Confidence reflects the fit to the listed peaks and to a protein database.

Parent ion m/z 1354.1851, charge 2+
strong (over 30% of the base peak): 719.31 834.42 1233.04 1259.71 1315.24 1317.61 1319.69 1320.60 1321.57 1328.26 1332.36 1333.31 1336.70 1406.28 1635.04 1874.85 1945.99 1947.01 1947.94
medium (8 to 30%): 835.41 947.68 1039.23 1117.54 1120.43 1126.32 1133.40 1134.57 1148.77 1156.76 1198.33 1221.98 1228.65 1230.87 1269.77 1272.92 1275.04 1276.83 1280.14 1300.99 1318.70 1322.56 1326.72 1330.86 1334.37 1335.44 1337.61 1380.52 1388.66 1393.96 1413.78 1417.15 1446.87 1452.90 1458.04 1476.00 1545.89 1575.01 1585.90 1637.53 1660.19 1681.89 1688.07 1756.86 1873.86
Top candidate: VVDVFAMPQSGTGVSVEAVDPVFQTK (prob. 90%)
PTMs: none
Chemical formula: C121H191N29O39S
Mass error: -0.7 ppm
Bond coverage: 6 of 25
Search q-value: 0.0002
Source protein: MPN domain-containing protein (CHLRE_01g011500v5, A0A2K3E5K0)
Residues: 70-95
Precursor neutral mass: 2706.356 Da
Order not shown by the fragments: V1-A6, P8-V14, S15-V16, E17-V19, P21-K26
Fragment ions: 719.31 is y6; 834.42 is y7; 1039.23 is y20++; 1133.40 is y10; 1319.69 is y12; 1320.60 is y12 isotope; 1388.66 is b14; 1476.00 is y14 or b15; 1756.86 is b18-H2O; 1873.86 is b19; 1945.99 is y19; 1947.01 is y19 isotope

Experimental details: Sample organism: Chlamydomonas reinhardtii. Sample conditions: run type: fraction series; strain: UTEX 2337 (cell wall-less); material: whole cells; extract: nuclear extract (CelLytic PN kit); method: size exclusion fractionation (BioSep-SEC-s4000), Orbitrap Fusion; fraction: 14. The protein sample was treated with trypsin for digestion. Fragments were measured at unit resolution, so match them within 0.5 m/z.